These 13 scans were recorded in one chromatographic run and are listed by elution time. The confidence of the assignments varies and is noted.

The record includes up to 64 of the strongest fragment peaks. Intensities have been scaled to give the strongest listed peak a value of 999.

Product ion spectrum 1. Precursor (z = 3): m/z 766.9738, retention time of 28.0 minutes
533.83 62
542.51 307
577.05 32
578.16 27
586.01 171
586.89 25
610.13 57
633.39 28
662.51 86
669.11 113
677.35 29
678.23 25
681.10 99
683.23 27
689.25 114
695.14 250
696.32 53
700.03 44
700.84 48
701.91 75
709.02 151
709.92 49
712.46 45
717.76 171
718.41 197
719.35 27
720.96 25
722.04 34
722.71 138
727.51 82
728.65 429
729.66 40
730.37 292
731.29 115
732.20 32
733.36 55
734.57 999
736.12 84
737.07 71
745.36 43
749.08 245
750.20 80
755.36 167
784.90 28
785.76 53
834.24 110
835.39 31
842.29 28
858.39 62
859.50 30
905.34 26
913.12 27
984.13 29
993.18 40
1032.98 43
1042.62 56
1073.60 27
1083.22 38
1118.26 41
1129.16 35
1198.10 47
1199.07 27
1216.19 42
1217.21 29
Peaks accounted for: [(633.39, "y6"), (730.37, "y7 +P"), (858.39, "y8 +Q"), (542.51, "y10^2+ +PQ"), (586.01, "y11^2+ +S"), (733.36, "b6"), (834.24, "b14^2+"), (784.90, "b14-H3PO4^2+"), (734.57, "parent-H3PO4^3+"), (731.29, "y7 isotope"), (859.50, "y8 isotope")]
Interpretation: S[Phospho]EPSDHS[Phospho]TQSPQQPSNGSLR
Probability: 0.15
Alternatives: S[Phospho]EPSDHSTQS[Phospho]PQQPSNGSLR - 0.15; SEPS[Phospho]DHS[Phospho]TQSPQQPSNGSLR - 0.15; S[Phospho]EPS[Phospho]DHSTQSPQQPSNGSLR - 0.10
Same sequence; the site is what is uncertain.
Precursor neutral mass: 2297.900 Da

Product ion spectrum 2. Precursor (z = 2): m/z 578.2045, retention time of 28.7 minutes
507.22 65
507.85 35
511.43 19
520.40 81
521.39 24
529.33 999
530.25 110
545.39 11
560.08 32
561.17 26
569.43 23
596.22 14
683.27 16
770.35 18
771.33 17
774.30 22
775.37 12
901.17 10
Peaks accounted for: [(560.08, "b5"), (529.33, "parent-H3PO4^2+")]
Interpretation: S[Phospho]SMSSYEER
Probability: 0.55
Alternatives: SS[Phospho]MSSYEER - 0.45
Same sequence; the site is what is uncertain.
Protein's organism: Mus musculus | Precursor neutral mass: 1154.394 Da

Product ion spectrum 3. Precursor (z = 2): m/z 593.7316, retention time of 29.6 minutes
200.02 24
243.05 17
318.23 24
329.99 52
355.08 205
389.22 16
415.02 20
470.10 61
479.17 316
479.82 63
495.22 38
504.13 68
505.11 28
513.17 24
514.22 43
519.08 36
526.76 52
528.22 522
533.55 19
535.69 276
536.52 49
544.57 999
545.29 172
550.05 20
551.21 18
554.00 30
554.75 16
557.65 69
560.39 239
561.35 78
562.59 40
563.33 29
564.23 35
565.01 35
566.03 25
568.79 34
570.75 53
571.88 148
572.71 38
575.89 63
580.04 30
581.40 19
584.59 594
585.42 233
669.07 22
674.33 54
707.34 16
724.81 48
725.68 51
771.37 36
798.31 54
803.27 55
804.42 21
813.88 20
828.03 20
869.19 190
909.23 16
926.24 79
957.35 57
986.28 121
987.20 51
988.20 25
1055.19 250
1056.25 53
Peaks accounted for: [(318.23, "y3 +GEI"), (674.33, "y6 +REA"), (803.27, "y7 +E"), (513.17, "b4"), (669.07, "b5 +R"), (798.31, "b6 +E"), (869.19, "b7 +A"), (926.24, "b8 +G"), (1055.19, "b9 +E"), (528.22, "b9^2+"), (415.02, "b4-H3PO4"), (771.37, "b7-H3PO4"), (957.35, "b9-H3PO4"), (479.17, "b9-H3PO4^2+"), (544.57, "parent-H3PO4^2+"), (584.59, "parent-H2O^2+"), (804.42, "y7 isotope"), (1056.25, "b9 isotope")]
Interpretation: SS[Phospho]EEREAGEI
Probability: 0.75
Alternatives: S[Phospho]SEEREAGEI - 0.15
Same sequence; the site is what is uncertain.
Protein's organism: Mus musculus | Precursor neutral mass: 1185.449 Da

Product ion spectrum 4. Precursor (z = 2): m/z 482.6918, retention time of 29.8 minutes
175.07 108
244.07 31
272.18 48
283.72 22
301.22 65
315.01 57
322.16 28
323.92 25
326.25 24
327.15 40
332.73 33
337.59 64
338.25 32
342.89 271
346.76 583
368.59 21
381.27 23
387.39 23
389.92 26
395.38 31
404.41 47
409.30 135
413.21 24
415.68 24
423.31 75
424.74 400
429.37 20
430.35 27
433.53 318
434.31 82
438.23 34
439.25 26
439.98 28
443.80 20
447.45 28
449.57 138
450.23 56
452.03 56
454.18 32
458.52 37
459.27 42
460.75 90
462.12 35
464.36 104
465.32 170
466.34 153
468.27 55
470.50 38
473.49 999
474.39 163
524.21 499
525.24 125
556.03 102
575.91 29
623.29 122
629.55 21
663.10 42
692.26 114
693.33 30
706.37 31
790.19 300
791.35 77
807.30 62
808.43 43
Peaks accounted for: [(322.16, "y2 +FR"), (409.30, "y3 +S"), (524.21, "y4 +D"), (623.29, "y5 +V"), (556.03, "b5"), (346.76, "y6-H3PO4^2+"), (244.07, "b3-H3PO4"), (175.07, "b2 or y1"), (692.26, "b7-H3PO4 or y6-H3PO4"), (790.19, "y6 or b7"), (433.53, "parent-H3PO4^2+"), (473.49, "parent-H2O^2+"), (525.24, "y4 isotope")]
Interpretation: SSS[Phospho]VDSFR
Probability: 0.90
Alternatives: SS[Phospho]SVDSFR - 0.05
Same sequence; the site is what is uncertain.
Bonds covered: 4 of 7 | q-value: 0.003 | Protein's organism: Mus musculus | Precursor neutral mass: 963.369 Da | Residues whose order the peaks leave open: S1-S3, F7-R8

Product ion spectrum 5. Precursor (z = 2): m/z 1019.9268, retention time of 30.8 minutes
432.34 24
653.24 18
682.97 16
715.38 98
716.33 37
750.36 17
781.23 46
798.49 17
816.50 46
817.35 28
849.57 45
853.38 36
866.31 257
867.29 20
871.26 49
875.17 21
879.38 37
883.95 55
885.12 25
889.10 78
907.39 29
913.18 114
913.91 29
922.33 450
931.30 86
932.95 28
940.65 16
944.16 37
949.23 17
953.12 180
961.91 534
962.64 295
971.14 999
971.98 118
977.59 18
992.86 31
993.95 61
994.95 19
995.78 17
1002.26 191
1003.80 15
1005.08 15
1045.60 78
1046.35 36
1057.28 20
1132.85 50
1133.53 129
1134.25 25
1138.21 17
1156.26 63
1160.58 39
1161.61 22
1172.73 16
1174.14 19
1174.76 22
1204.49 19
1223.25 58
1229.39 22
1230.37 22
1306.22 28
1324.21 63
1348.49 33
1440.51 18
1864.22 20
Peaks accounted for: [(432.34, "y3 +QER"), (715.38, "y6 +PSV"), (816.50, "y7 +T"), (1045.60, "y9 +TQ"), (1160.58, "y10 +D"), (849.57, "y14^2+"), (879.38, "b7"), (1223.25, "b10 +DTQ"), (781.23, "b7-H3PO4"), (971.14, "parent-H3PO4^2+"), (716.33, "y6 isotope"), (817.35, "y7 isotope"), (1161.61, "y10 isotope")]
Interpretation: SSS[Phospho]TRS[Phospho]IDTQTPSVQER
Probability: 0.40
Alternatives: SSST[Phospho]RS[Phospho]IDTQTPSVQER - 0.15; S[Phospho]SSTRS[Phospho]IDTQTPSVQER - 0.10; SSS[Phospho]T[Phospho]RSIDTQTPSVQER - 0.10
Same sequence; the site is what is uncertain.
Precursor neutral mass: 2037.839 Da

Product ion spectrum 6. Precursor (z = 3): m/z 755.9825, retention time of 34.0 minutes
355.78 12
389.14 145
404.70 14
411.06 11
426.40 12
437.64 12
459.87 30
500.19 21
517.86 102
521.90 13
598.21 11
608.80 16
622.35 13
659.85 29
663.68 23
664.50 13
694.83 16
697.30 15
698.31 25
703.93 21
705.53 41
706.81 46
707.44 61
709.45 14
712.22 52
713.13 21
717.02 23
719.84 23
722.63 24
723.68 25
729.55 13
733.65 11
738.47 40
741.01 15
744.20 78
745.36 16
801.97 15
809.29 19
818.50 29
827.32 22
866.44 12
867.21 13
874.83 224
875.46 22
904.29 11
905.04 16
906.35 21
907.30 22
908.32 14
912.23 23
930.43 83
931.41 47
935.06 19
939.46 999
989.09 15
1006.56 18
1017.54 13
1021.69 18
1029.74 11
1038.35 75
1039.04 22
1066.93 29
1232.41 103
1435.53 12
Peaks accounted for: [(389.14, "y4"), (1232.41, "y11"), (703.93, "b12^2+"), (818.50, "b14^2+ +TQ"), (874.83, "b15^2+ +L"), (939.46, "b16^2+ +E"), (1038.35, "b18^2+ +PT"), (1066.93, "b19^2+ +G"), (500.19, "y5-H2O"), (705.53, "b13-H3PO4^2+"), (930.43, "b16-H2O^2+")]
Interpretation: QSARPS[Phospho]TPEPDC[Carbamidomethyl]TQLEPTGD
Probability: 0.40
Alternatives: QSARPST[Phospho]PEPDC[Carbamidomethyl]TQLEPTGD - 0.35; QS[Phospho]ARPSTPEPDC[Carbamidomethyl]TQLEPTGD - 0.20
Same sequence; the site is what is uncertain.
Protein's organism: Mus musculus | Precursor neutral mass: 2264.926 Da

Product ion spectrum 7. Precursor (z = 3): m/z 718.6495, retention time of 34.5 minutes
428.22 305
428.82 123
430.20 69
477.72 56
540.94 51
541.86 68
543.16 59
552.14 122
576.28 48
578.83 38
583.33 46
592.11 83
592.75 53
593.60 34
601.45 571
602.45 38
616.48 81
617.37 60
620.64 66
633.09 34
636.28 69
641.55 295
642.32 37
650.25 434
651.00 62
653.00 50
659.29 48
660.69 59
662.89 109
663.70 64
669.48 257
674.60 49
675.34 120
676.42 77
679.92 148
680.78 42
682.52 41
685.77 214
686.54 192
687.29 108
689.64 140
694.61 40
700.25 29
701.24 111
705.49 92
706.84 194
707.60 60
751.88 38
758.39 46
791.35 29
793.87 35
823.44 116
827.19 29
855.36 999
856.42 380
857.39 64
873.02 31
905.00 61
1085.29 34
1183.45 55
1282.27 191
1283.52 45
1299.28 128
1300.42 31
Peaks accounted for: [(430.20, "y4"), (758.39, "y8"), (855.36, "y9 +P"), (428.22, "y9^2+"), (477.72, "y10^2+ +V"), (583.33, "b6"), (1299.28, "b12"), (650.25, "b12^2+"), (552.14, "b11-H3PO4^2+"), (601.45, "b12-H3PO4^2+"), (689.64, "b13-H2O^2+"), (592.11, "b11-NH3^2+ or b11-H2O^2+"), (641.55, "b12-H2O^2+ or b12-NH3^2+"), (856.42, "y9 isotope"), (1300.42, "b12 isotope")]
Interpretation: QGSRPGS[Phospho]PGS[Phospho]EVPAASVTGPR
Probability: 0.60
Alternatives: QGS[Phospho]RPGS[Phospho]PGSEVPAASVTGPR - 0.25; QGS[Phospho]RPGSPGS[Phospho]EVPAASVTGPR - 0.05
Same sequence; the site is what is uncertain.
Protein's organism: Mus musculus | Precursor neutral mass: 2152.927 Da

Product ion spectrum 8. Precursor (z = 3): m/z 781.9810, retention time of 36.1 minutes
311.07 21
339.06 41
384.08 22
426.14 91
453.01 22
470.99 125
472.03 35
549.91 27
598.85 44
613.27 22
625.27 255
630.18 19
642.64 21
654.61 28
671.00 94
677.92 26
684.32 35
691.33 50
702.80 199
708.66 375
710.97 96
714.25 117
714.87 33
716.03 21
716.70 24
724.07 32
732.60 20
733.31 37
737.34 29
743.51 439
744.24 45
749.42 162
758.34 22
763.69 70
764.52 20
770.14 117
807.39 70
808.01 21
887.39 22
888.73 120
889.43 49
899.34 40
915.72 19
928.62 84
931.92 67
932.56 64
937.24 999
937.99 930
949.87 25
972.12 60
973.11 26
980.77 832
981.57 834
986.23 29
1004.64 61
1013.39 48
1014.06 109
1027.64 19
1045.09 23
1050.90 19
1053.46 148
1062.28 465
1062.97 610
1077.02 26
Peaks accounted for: [(743.51, "y6"), (598.85, "y11^2+"), (671.00, "y13^2+ +GS"), (714.25, "y14^2+ +S"), (807.39, "y16^2+ +SV"), (937.24, "y18^2+ +PY"), (625.27, "y18^3+"), (980.77, "y19^2+ +S"), (1062.28, "y20^2+ +Y"), (708.66, "y20^3+"), (384.08, "b3 +GYY"), (737.34, "b14^2+"), (549.91, "y11-H3PO4^2+"), (758.34, "y16-H3PO4^2+"), (928.62, "y18-H2O^2+"), (931.92, "y19-H3PO4^2+"), (1053.46, "y20-H2O^2+"), (888.73, "y17^2+ or y18-H3PO4^2+"), (749.42, "parent-H3PO4^3+")]
Interpretation: GYYSPYSVSGSGS[Phospho]TAGSRTGS[Phospho]R
Probability: 0.30
Alternatives: GYYSPYSVSGSGSTAGS[Phospho]RTGS[Phospho]R - 0.15; GYYSPYSVSGSGST[Phospho]AGSRTGS[Phospho]R - 0.10; GYYSPYSVSGSGSTAGSRT[Phospho]GS[Phospho]R - 0.10
Same sequence; the site is what is uncertain.
Precursor neutral mass: 2342.921 Da

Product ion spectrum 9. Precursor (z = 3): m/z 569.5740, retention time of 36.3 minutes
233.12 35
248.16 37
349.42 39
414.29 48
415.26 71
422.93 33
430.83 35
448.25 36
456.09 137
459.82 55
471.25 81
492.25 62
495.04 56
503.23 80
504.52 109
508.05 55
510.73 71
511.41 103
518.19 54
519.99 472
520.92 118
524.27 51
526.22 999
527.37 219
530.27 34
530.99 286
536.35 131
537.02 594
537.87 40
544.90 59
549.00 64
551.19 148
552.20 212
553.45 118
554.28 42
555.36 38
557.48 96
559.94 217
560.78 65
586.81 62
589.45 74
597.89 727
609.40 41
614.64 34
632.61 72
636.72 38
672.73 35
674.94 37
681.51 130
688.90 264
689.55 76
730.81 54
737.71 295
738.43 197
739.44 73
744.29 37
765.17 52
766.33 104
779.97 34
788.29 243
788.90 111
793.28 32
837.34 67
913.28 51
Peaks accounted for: [(414.29, "y4"), (471.25, "y5 +G"), (597.89, "y11^2+"), (681.51, "y12^2+ +S[Phospho]"), (737.71, "y13^2+ +L"), (788.29, "y14^2+ +T"), (526.22, "y14^3+"), (233.12, "b2 +MT"), (688.90, "y13-H3PO4^2+"), (519.99, "y14-H2O^3+"), (415.26, "b4-H3PO4"), (609.40, "b6-H3PO4"), (913.28, "b8-H3PO4"), (537.02, "parent-H3PO4^3+")]
Interpretation: MTLS[Phospho]PPHS[Phospho]PQGAAPR
Probability: 0.99
Alternatives: none close
Bonds covered: 6 of 14 | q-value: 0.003 | Protein's organism: Mus musculus | Precursor neutral mass: 1705.700 Da | Residues whose order the peaks leave open: P5-Q10, A12-R15

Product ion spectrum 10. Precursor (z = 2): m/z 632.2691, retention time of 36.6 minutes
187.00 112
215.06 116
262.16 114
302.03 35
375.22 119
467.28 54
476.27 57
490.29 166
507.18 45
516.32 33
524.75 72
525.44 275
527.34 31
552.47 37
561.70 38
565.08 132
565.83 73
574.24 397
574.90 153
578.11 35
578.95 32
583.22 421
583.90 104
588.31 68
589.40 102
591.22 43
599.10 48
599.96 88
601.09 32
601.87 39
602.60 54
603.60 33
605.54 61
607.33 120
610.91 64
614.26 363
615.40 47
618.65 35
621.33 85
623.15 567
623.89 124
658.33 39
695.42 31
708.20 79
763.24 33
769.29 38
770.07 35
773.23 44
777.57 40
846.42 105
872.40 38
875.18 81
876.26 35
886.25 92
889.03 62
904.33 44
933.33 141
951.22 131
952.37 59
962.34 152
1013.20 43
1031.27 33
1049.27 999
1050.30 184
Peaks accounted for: [(262.16, "y2 +SR"), (375.22, "y3 +L"), (490.29, "y4 +D"), (621.33, "y5 +M"), (875.18, "y7 +S[Phospho]S"), (962.34, "y8 +S"), (1049.27, "y9 +S"), (525.44, "y9^2+"), (215.06, "b2 +TL"), (476.27, "y9-H3PO4^2+"), (904.33, "b9-H3PO4"), (187.00, "a2"), (583.22, "parent-H3PO4^2+"), (623.15, "parent-H2O^2+"), (876.26, "y7 isotope"), (1050.30, "y9 isotope")]
Interpretation: TLSSS[Phospho]SMDLSR
Probability: 0.70
Alternatives: TLSSSS[Phospho]MDLSR - 0.20; TLSS[Phospho]SSMDLSR - 0.05
Same sequence; the site is what is uncertain.
Protein's organism: Mus musculus | Precursor neutral mass: 1262.524 Da

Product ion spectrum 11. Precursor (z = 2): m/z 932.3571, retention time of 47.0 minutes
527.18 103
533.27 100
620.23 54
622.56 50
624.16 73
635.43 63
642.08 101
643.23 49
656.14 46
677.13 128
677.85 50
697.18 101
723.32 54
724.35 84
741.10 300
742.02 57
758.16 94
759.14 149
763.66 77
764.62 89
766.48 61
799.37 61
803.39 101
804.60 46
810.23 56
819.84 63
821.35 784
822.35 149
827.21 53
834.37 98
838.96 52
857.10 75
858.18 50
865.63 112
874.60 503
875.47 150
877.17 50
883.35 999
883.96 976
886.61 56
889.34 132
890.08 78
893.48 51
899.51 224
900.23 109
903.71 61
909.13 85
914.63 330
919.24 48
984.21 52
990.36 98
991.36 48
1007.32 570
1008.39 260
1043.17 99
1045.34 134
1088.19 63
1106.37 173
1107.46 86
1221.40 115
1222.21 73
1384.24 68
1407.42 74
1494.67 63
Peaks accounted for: [(533.27, "y5"), (620.23, "y6 +S"), (677.13, "y7 +G"), (821.35, "y9 +GS"), (1007.32, "y10 +W"), (1106.37, "y11 +V"), (1221.40, "y12 +D"), (1407.42, "y13 +W"), (1494.67, "y14 +S"), (758.16, "b6"), (857.10, "b7 +V"), (1043.17, "b8 +W"), (990.36, "y10-NH3"), (759.14, "b7-H3PO4"), (1384.24, "b13-H2O"), (883.35, "parent-H3PO4^2+"), (822.35, "y9 isotope"), (858.18, "b7 isotope"), (991.36, "y10-NH3 isotope"), (1008.39, "y10 isotope"), (1107.46, "y11 isotope"), (1222.21, "y12 isotope")]
Interpretation: S[Phospho]SDSWDVWGSGSASNNK
Probability: 0.40
Alternatives: SS[Phospho]DSWDVWGSGSASNNK - 0.35; SSDS[Phospho]WDVWGSGSASNNK - 0.15
Same sequence; the site is what is uncertain.
Protein's organism: Mus musculus | Precursor neutral mass: 1862.700 Da

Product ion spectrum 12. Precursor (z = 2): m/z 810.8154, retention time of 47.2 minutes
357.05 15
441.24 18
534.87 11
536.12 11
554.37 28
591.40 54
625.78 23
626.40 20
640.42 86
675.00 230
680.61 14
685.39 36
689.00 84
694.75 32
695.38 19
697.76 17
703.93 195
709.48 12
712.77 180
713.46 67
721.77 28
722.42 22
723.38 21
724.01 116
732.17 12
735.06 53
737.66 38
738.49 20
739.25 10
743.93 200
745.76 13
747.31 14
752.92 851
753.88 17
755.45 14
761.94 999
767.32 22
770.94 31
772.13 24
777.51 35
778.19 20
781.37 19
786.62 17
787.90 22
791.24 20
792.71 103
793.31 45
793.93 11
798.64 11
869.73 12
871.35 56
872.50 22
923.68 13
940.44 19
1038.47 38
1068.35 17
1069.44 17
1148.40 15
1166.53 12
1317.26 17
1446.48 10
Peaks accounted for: [(554.37, "y4"), (685.39, "y5 +M"), (871.35, "y6 +W"), (1038.47, "y7 +S[Phospho]"), (640.42, "y9^2+ +IQ"), (767.32, "y11^2+ +SS[Phospho]"), (940.44, "y7-H3PO4"), (591.40, "y9-H3PO4^2+"), (675.00, "b11-H3PO4^2+ or y10-H3PO4^2+"), (724.01, "y10^2+ or b11^2+"), (761.94, "parent-H3PO4^2+"), (872.50, "y6 isotope")]
Interpretation: SSS[Phospho]IQS[Phospho]WMLHER
Probability: 0.85
Alternatives: SS[Phospho]SIQS[Phospho]WMLHER - 0.05; S[Phospho]SSIQS[Phospho]WMLHER - 0.05
Same sequence; the site is what is uncertain.
Bonds covered: 6 of 11 | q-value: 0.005 | Precursor neutral mass: 1619.616 Da | Residues whose order the peaks leave open: S2-S3, I4-Q5, L9-R12

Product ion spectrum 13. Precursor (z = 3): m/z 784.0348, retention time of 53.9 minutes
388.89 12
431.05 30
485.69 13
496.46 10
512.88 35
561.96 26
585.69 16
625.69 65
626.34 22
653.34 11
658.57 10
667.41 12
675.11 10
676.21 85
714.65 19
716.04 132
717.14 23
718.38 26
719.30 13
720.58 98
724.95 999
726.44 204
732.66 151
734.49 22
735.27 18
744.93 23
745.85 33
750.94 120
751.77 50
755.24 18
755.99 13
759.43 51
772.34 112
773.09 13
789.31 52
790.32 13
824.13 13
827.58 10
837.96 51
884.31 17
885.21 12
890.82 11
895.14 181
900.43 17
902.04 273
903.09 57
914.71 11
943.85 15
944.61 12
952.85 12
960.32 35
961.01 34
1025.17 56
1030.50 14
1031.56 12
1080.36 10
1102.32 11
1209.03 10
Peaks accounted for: [(512.88, "y8^2+"), (625.69, "y10^2+ +PE"), (724.95, "y12^2+ +PT"), (837.96, "y14^2+ +LL"), (895.14, "y15^2+ +N"), (960.32, "y16^2+ +M"), (1025.17, "y17^2+ +E"), (726.44, "y18^3+ +Q"), (431.05, "b3 +[Acetyl]-MQE"), (561.96, "b4 +M"), (789.31, "b6 +NL"), (902.04, "b7 +L"), (716.04, "y12-H2O^2+"), (732.66, "y13-H3PO4^2+"), (676.21, "b5 or y11^2+"), (720.58, "y18-H2O^3+ or y18-NH3^3+"), (772.34, "y13-H2O^2+ or b6-NH3"), (790.32, "b6 isotope"), (903.09, "b7 isotope")]
Interpretation: [Acetyl]-MQEMNLLPTPES[Phospho]PVTRQEK
Probability: 0.65
Alternatives: [Acetyl]-MQEMNLLPT[Phospho]PESPVTRQEK - 0.20; [Acetyl]-MQEMNLLPTPESPVT[Phospho]RQEK - 0.10
Same sequence; the site is what is uncertain.
Protein's organism: Mus musculus | Precursor neutral mass: 2349.083 Da

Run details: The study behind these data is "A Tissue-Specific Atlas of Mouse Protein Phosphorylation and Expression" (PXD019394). The sample was obtained from Mus musculus. Proteolytic enzyme: trypsin. The peptide ions were fragmented by CID; the mass spectrometer was LTQ Orbitrap. Fragment masses are of low resolution, good to about 0.5 m/z.